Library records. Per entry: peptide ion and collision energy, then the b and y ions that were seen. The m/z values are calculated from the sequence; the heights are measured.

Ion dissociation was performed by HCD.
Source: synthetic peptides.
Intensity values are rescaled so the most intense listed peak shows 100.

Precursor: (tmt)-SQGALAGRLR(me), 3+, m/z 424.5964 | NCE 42
827.521 4 (y8) / 699.462 5 (y6) / 686.403 9 (b5)
586.378 14 (y5) / 573.319 59 (b4) / 515.341 5 (y4)
502.282 100 (b3) / 478.293 7 (y9²⁺) / 445.261 25 (b2)
414.264 10 (y8²⁺) / 350.235 5 (y6²⁺) / 317.202 25 (b1)
302.219 22 (y2) / 293.693 3 (y5²⁺) / 189.135 93 (y1)

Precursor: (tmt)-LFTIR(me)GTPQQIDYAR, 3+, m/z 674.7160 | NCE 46
1148.569 12 (y10) / 990.500 19 (y8) / 893.448 8 (y7)
807.464 6 (b12²⁺) / 765.389 11 (y6) / 704.454 12 (b4)
693.409 9 (b10²⁺) / 637.330 9 (y5) / 629.379 17 (b9²⁺)
591.370 53 (b3) / 524.246 15 (y4) / 516.824 22 (b7²⁺)
490.323 40 (b2) / 466.300 4 (b6²⁺) / 437.789 4 (b5²⁺)
409.219 100 (y3) / 343.254 49 (b1) / 246.156 13 (y2)
175.119 98 (y1)

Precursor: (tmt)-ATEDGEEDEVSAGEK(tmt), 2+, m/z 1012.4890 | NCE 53
1205.501 2 (b9) / 1076.458 7 (b8) / 961.431 4 (b7)
832.389 8 (b6) / 720.409 3 (y5) / 703.346 9 (b5)
646.325 40 (b4) / 633.377 4 (y4) / 562.340 8 (y3)
531.298 19 (b3) / 505.318 5 (y2) / 402.255 33 (b2)
376.276 31 (y1) / 301.207 100 (b1)

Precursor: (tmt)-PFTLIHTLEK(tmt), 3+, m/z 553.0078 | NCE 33
938.566 2 (b6) / 856.509 17 (y5) / 801.507 100 (b5)
719.450 98 (y4) / 688.423 71 (b4) / 641.374 10 (b9²⁺)
618.402 74 (y3) / 576.853 5 (b8²⁺) / 575.339 21 (b3)
520.311 50 (b7²⁺) / 505.318 67 (y2) / 485.300 5 (y6²⁺)
474.291 2 (b2) / 469.787 57 (b6²⁺) / 428.758 45 (y5²⁺)
376.276 29 (y1)

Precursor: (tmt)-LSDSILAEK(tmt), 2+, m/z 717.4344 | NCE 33
1091.615 28 (y8) / 1058.593 14 (b8) / 1004.583 8 (y7)
929.551 15 (b7) / 889.556 47 (y6) / 858.513 24 (b6)
802.524 9 (y5) / 745.429 35 (b5) / 689.440 45 (y4)
632.345 26 (b4) / 576.355 45 (y3) / 546.311 14 (y8²⁺)
545.313 100 (b3) / 505.318 28 (y2) / 430.286 16 (b2)
376.276 56 (y1) / 343.254 56 (b1)

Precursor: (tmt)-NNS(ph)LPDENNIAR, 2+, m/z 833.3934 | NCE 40
1041.532 16 (y9) / 928.448 59 (y8) / 831.396 11 (y7)
716.369 100 (y6) / 587.326 32 (y5) / 458.256 38 (b2)
359.240 10 (y3) / 344.213 46 (b1) / 246.156 16 (y2)
175.119 78 (y1)

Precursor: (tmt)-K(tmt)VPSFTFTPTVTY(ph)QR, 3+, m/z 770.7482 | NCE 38
1624.741 5 (y13) / 1440.656 2 (y11) / 1366.813 4 (b8)
1293.588 6 (y10) / 1265.766 3 (b7) / 1192.540 8 (y9)
1118.697 7 (b6) / 1068.563 3 (b14²⁺) / 1045.471 16 (y8)
1017.650 4 (b5) / 944.424 87 (y7) / 870.581 6 (b4)
847.371 22 (y6) / 782.961 2 (b10²⁺) / 746.323 25 (y5)
732.437 2 (b9²⁺) / 686.497 31 (b2) / 683.910 42 (b8²⁺)
647.255 32 (y4) / 633.387 54 (b7²⁺) / 587.428 34 (b1)
559.852 100 (b6²⁺) / 546.207 9 (y3) / 523.239 3 (y8²⁺)
509.328 51 (b5²⁺) / 472.716 21 (y7²⁺) / 435.794 45 (b4²⁺)
392.278 4 (b3²⁺) / 343.752 50 (b2²⁺) / 303.178 6 (y2)
294.218 30 (b1²⁺) / 175.119 30 (y1)

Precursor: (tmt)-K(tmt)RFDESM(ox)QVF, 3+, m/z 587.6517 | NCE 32
798.434 14 (b9²⁺) / 748.900 100 (b8²⁺) / 684.871 66 (b7²⁺)
611.353 15 (b6²⁺) / 587.428 8 (b1) / 567.837 8 (b5²⁺)
503.316 22 (b4²⁺) / 265.155 8 (y2) / 166.086 26 (y1)

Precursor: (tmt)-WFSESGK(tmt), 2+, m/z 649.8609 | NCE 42
883.472 25 (y6) / 866.425 4 (b5) / 779.393 17 (b4)
736.404 29 (y5) / 650.350 39 (b3) / 649.372 15 (y4)
563.318 40 (b2) / 520.329 50 (y3) / 433.297 39 (y2)
416.250 100 (b1) / 376.276 33 (y1)

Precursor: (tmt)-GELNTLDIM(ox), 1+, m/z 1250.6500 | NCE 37
1085.604 5 (b8) / 972.520 100 (b7) / 857.493 19 (b6)
744.409 41 (b5) / 643.361 68 (b4) / 529.318 34 (b3)
416.234 67 (b2) / 287.192 10 (b1) / 279.137 2 (y2)
166.053 3 (y1)

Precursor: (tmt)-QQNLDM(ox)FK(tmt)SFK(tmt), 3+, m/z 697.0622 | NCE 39
1114.703 3 (y5) / 866.479 4 (y10²⁺) / 828.441 100 (b5)
802.450 3 (y9²⁺) / 740.405 3 (b8²⁺) / 713.414 31 (b4)
688.886 4 (y7²⁺) / 631.373 15 (y6²⁺) / 610.376 61 (y3)
600.330 37 (b3) / 557.855 28 (y5²⁺) / 523.344 46 (y2)
486.287 43 (b2) / 484.321 21 (y4²⁺) / 376.276 58 (y1)
358.229 87 (b1) / 120.081 6 (Imm-F)